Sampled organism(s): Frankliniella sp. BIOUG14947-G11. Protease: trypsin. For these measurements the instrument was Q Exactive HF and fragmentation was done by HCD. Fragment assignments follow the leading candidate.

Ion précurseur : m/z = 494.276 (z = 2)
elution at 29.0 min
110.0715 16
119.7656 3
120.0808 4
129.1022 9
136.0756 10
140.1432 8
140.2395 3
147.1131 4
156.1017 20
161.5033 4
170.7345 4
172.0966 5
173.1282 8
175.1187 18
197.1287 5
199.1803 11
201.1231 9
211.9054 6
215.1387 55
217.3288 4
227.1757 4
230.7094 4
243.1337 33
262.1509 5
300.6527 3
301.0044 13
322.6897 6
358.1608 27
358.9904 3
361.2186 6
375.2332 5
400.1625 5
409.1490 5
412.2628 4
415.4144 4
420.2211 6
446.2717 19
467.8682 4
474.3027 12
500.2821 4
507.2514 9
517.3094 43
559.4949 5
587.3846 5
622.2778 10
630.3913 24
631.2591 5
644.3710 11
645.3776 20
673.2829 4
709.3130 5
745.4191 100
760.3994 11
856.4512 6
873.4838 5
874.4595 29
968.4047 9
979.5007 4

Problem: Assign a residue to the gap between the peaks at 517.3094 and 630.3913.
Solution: The difference is 113.0819, which corresponds to leucine or isoleucine (L/I), residue mass 113.0841.

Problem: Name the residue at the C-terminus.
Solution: Arginine, i.e. R.

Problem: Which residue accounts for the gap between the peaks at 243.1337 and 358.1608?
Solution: It works out to 115.0271, which fits aspartate (D) (residue mass 115.0269).

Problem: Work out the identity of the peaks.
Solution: {"y1+ +R": 175.12, "y2+ +K[Lactyl]": 375.23, "y3+ +A": 446.27, "y4+ +A": 517.31, "y5+ +L": 630.39, "y6+ +D": 745.42, "y7+ +E": 874.46, "b2+ +LE": 243.13, "b3+ +D": 358.16, "y4-NH3+": 500.28, "y7-H2O+": 856.45, "a2+": 215.14}

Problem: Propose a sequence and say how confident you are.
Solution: {"LEDLAAK[Lactyl]R": "high"}

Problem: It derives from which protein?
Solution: Dystonin isoform X1 (LOC113206569, A0A9C6U306, Frankliniella occidentalis), residues 1815 to 1822; it is shared, with other genes numbering 1.

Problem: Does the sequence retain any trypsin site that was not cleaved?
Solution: The peptide contains none.